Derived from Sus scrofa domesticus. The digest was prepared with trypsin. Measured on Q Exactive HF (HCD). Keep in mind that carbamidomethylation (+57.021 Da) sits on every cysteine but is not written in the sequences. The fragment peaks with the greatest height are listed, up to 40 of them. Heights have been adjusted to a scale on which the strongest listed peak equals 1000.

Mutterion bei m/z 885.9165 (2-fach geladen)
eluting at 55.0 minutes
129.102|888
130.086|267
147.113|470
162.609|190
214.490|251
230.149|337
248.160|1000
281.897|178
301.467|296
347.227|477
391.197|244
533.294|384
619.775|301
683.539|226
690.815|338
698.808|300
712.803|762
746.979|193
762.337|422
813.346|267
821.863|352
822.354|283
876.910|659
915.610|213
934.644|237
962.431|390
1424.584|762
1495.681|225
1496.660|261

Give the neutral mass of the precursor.
By the relation M = (m/z − 1.00728) × 2, M is 1769.818 Da.

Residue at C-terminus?
Lysine (K).

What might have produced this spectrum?
KFDEGRNDFEGEVTK
Reliability: 99%

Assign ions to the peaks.
248.160 -> y2 | 129.102 -> y1-H2O | 712.803 -> b12++ | 1424.584 -> b12 | 876.910 -> prec-H2O++ | 347.227 -> y3 | 147.113 -> y1 | 762.337 -> b13++ | 962.431 -> b8 | 533.294 -> y5 | 821.863 -> y14++ | 690.815 -> y12++ | 230.149 -> y2-H2O | 619.775 -> b10++ | 130.086 -> y1-NH3 | 813.346 -> y14-NH3++ | 391.197 -> b3 | 1495.681 -> y13

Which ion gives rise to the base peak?
Ion y2 is the peak at m/z 248.160: the last 2 residues (TK), charge 1+.

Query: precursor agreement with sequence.
Since the calculated m/z is 885.9183, the error works out to -2.0 ppm.

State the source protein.
Protein disulfide-isomerase (P4HB, A0A8D1DZH8), residues 208 to 222; the same sequence is also encoded elsewhere (other genes: 2).

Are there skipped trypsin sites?
Count: 2. Location: after K1 and R6.